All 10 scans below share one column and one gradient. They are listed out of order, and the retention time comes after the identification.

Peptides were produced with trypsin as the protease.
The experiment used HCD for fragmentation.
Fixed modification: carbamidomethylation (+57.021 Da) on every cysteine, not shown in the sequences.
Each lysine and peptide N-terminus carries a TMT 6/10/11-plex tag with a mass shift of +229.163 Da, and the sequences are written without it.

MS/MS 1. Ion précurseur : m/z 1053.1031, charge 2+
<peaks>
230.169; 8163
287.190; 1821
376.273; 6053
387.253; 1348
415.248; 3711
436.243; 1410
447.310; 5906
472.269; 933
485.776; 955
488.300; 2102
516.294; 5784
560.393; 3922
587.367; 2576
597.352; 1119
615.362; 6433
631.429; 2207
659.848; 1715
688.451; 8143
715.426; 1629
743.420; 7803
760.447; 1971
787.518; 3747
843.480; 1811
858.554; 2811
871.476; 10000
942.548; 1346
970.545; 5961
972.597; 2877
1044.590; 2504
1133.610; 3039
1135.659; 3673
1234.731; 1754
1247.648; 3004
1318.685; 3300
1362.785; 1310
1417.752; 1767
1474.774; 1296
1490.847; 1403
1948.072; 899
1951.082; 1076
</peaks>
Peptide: GQTVQQVYNAVGALAK
Conf.: 0.99
Marked peaks: intact tag (230.17) | b1+ (287.19) | y1+ (376.27) | a2+ (387.25) | b2+ (415.25) | y2+ (447.31) | a3+ (488.30) | b3+ (516.29) | y3+ (560.39) | a4+ (587.37) | b4-H2O+ (597.35) | b4+ (615.36) | y4+ (631.43) | y5+ (688.45) | a5+ (715.43) | b5+ (743.42) | y6+ (787.52) | a6+ (843.48) | y7+ (858.55) | b6+ (871.48) | a7+ (942.55) | b7+ (970.55) | y8+ (972.60) | precursor-NH3++ (1044.59) | b8+ (1133.61) | y9+ (1135.66) | y10+ (1234.73) | b9+ (1247.65) | b10+ (1318.69) | y11+ (1362.79) | b11+ (1417.75) | b12+ (1474.77) | y12+ (1490.85)
Retention time: 24.0 min

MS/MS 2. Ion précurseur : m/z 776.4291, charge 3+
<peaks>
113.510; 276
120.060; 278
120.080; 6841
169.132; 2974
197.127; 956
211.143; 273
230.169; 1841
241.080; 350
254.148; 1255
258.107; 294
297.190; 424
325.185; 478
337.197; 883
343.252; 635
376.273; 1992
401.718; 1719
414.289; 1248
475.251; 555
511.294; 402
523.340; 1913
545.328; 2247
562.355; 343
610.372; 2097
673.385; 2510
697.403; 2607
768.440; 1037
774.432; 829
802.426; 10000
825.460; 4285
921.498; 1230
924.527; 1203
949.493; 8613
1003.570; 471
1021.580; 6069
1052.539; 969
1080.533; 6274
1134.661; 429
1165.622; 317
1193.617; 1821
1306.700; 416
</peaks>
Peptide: LAMQEFMILPVGASSFK
Conf.: 0.99
Marked peaks: immonium F (120.08) | int PV-CO (169.13) | int PV (197.13) | int LP (211.14) | intact tag (230.17) | int PVG (254.15) | int QE (258.11) | int PVGA (325.19) | b1+ (343.25) | y1+ (376.27) | b2+ (414.29) | y8++ (511.29) | y2+ (523.34) | b3+ (545.33) | y3+ (610.37) | b4+ (673.39) | y4+ (697.40) | y5+ (768.44) | a5+ (774.43) | b5+ (802.43) | y6+ (825.46) | a6+ (921.50) | y7+ (924.53) | b6+ (949.49) | y8-H2O+ (1003.57) | y8+ (1021.58) | a7+ (1052.54) | b7+ (1080.53) | y9+ (1134.66) | a8+ (1165.62) | b8+ (1193.62) | b9+ (1306.70)
Retention time: 33.2 min

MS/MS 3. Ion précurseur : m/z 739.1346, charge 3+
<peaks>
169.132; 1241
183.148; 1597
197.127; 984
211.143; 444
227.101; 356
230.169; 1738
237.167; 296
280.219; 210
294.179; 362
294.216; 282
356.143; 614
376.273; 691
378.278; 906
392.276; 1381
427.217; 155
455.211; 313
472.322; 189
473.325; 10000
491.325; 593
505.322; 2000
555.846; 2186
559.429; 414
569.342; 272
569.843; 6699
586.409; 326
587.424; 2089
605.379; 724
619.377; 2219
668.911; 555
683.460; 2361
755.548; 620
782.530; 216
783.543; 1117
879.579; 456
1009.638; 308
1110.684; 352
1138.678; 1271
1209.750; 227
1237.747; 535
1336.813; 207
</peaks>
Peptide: KPVPEEVVPVPIPK
Conf.: 0.99
Marked peaks: int PV-CO (169.13) | int PI-CO (183.15) | int PV (197.13) | int PI (211.14) | int PE (227.10) | intact tag (230.17) | y2++ (237.17) | int PVP (294.18) | b1++ (294.22) | int PEE (356.14) | y1+ (376.27) | b3++ (392.28) | int VPEE (455.21) | y2+ (473.33) | b5++ (505.32) | a1+ (559.43) | b6++ (569.84) | y3+ (586.41) | b1+ (587.42) | b7++ (619.38) | b8++ (668.91) | y4+ (683.46) | a3+ (755.55) | y5+ (782.53) | b3+ (783.54) | y6+ (879.58) | b5+ (1009.64) | a6+ (1110.68) | b6+ (1138.68) | a7+ (1209.75) | b7+ (1237.75) | b8+ (1336.81)
Retention time: 20.1 min

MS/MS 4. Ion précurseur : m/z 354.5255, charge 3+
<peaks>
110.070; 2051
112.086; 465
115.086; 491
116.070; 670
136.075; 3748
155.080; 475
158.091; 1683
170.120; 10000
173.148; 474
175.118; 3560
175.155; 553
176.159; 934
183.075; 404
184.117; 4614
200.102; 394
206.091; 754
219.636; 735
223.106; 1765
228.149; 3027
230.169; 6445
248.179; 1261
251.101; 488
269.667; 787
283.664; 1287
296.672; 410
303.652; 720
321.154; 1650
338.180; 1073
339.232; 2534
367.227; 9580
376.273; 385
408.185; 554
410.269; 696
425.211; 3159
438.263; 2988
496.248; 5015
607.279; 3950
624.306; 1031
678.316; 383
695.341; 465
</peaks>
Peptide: HAQASYR
Conf.: 0.99
Marked peaks: immonium H (110.07) | immonium R-NH3 (112.09) | immonium Y (136.08) | y1-NH3+ (158.09) | y1+ (175.12) | b1++ (184.12) | int AQ (200.10) | b2++ (219.64) | int SY-CO (223.11) | intact tag (230.17) | int SY (251.10) | b3++ (283.66) | y5-H2O++ (303.65) | y2-NH3+ (321.15) | y2+ (338.18) | a1+ (339.23) | b1+ (367.23) | y3-NH3+ (408.19) | a2+ (410.27) | y3+ (425.21) | b2+ (438.26) | y4+ (496.25) | y5-NH3+ (607.28) | y5+ (624.31) | y6-NH3+ (678.32) | y6+ (695.34)
Retention time: 7.5 min

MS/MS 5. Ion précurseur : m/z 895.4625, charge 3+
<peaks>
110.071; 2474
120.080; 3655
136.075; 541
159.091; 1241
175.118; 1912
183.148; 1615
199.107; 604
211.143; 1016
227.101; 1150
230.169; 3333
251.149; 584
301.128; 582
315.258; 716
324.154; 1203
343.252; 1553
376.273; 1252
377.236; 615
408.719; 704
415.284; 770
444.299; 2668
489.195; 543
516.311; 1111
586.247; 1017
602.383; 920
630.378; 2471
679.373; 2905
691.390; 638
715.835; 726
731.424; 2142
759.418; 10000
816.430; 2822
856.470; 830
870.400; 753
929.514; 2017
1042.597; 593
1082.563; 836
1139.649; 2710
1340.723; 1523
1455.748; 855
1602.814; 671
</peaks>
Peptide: LTWEPPEFDGGSPILHYVLER
Conf.: 0.99
Marked peaks: immonium H (110.07) | immonium F (120.08) | immonium Y (136.08) | immonium W (159.09) | y1+ (175.12) | int PI-CO (183.15) | int EP-CO (199.11) | int PI (211.14) | int EP (227.10) | intact tag (230.17) | int LH (251.15) | int HY (301.13) | a1+ (315.26) | int EPP (324.15) | b1+ (343.25) | y6++ (408.72) | b2+ (444.30) | int PEFD (489.20) | y4+ (516.31) | int PPEFD (586.25) | a3+ (602.38) | b3+ (630.38) | y5+ (679.37) | a4+ (731.42) | b4+ (759.42) | y6+ (816.43) | b5+ (856.47) | y7+ (929.51) | y8+ (1042.60) | b7+ (1082.56) | y9+ (1139.65) | y12+ (1340.72) | y13+ (1455.75) | y14+ (1602.81)
Retention time: 35.2 min

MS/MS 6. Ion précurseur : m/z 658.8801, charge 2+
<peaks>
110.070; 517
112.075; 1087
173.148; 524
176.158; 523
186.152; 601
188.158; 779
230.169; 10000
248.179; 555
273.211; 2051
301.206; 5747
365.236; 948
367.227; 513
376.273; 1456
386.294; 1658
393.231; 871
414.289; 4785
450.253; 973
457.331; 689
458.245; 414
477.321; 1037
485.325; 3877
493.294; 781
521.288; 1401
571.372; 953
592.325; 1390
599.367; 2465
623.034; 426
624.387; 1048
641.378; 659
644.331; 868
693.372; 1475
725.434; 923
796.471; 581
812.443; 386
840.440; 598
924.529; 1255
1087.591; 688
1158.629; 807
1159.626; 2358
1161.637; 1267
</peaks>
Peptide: YGAATFTK
Conf.: 0.99
Marked peaks: intact tag (230.17) | a1+ (365.24) | y1+ (376.27) | b1+ (393.23) | b2+ (450.25) | y2+ (477.32) | a3+ (493.29) | b3+ (521.29) | b4+ (592.33) | y3+ (624.39) | b5+ (693.37) | y4+ (725.43) | y5+ (796.47) | a6+ (812.44) | b6+ (840.44) | y7+ (924.53)
Retention time: 15.0 min

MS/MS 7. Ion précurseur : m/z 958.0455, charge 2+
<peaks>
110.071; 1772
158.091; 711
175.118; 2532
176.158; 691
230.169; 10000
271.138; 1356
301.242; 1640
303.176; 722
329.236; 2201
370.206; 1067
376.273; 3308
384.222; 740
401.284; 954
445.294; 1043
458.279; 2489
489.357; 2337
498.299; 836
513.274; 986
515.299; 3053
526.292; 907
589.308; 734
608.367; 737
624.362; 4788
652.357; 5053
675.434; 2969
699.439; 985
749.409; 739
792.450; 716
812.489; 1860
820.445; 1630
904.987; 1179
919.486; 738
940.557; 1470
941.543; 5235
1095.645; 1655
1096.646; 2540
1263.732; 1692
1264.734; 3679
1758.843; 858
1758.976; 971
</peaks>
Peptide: VEGHPAPSVHWLK
Conf.: 0.99
Marked peaks: immonium H (110.07) | intact tag (230.17) | a1+ (301.24) | b1+ (329.24) | y1+ (376.27) | b2+ (458.28) | y2+ (489.36) | b3+ (515.30) | int PAPSVH (589.31) | a4+ (624.36) | b4+ (652.36) | y3+ (675.43) | b5+ (749.41) | a6+ (792.45) | y4+ (812.49) | b6+ (820.45) | y7+ (1095.65) | y9+ (1263.73)
Retention time: 15.2 min

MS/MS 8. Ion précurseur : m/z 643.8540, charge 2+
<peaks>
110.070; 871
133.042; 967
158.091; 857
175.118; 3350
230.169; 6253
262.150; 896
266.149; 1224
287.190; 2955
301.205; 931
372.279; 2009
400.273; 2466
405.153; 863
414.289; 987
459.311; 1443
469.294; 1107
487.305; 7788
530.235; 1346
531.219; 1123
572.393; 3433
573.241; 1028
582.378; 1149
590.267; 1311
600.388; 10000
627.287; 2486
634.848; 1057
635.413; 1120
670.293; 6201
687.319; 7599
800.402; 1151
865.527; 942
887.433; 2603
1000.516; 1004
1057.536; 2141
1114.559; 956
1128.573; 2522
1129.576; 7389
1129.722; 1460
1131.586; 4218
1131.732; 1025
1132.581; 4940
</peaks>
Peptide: GLSLPPACSR
Conf.: 0.99
Marked peaks: immonium C(cam) (133.04) | y1-NH3+ (158.09) | y1+ (175.12) | intact tag (230.17) | y2+ (262.15) | int PPA (266.15) | b1+ (287.19) | a2+ (372.28) | b2+ (400.27) | y3-NH3+ (405.15) | a3+ (459.31) | b3-H2O+ (469.29) | b3+ (487.31) | a4+ (572.39) | y5-NH3+ (573.24) | b4-H2O+ (582.38) | y5+ (590.27) | b4+ (600.39) | precursor-H2O++ (634.85) | y6-NH3+ (670.29) | y6+ (687.32) | y7+ (800.40) | b7+ (865.53) | y8+ (887.43) | y9+ (1000.52)
Retention time: 14.0 min

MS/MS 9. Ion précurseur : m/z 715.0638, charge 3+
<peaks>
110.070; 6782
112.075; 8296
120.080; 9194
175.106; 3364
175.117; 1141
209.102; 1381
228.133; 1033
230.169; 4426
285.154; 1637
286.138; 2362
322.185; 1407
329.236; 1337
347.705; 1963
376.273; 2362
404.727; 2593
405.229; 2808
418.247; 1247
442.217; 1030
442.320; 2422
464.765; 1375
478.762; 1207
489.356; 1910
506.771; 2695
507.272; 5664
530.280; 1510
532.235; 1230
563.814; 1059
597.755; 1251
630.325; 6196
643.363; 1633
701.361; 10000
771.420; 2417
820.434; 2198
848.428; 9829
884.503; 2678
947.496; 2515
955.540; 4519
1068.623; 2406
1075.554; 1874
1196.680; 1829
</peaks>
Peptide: TSPDAFVQIALQLAHFR
Conf.: 0.99
Marked peaks: immonium H (110.07) | immonium F (120.08) | y1+ (175.12) | int AH (209.10) | int VQ (228.13) | intact tag (230.17) | y2+ (322.19) | b2+ (418.25) | y3-NH3+ (442.22) | y4+ (530.28) | b4+ (630.33) | y5+ (643.36) | b5+ (701.36) | y6+ (771.42) | a6+ (820.43) | b6+ (848.43) | y7+ (884.50) | b7+ (947.50) | y8+ (955.54) | y9+ (1068.62) | b8+ (1075.55) | y10+ (1196.68)
Retention time: 39.9 min

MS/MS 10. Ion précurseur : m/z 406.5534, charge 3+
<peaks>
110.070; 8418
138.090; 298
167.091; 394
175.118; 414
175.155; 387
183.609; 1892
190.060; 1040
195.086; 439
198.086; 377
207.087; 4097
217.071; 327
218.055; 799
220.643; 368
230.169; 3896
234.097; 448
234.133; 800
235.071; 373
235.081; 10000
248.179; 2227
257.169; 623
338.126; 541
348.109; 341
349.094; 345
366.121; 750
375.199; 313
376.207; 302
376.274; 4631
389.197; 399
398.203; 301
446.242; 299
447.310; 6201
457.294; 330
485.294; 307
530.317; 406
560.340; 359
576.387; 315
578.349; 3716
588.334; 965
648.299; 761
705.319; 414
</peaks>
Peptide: SESDGHK
Conf.: 0.95
Marked peaks: immonium H (110.07) | intact tag (230.17) | y2++ (257.17) | y1+ (376.27) | b2+ (446.24) | b4+ (648.30) | b5+ (705.32)
Retention time: 7.7 min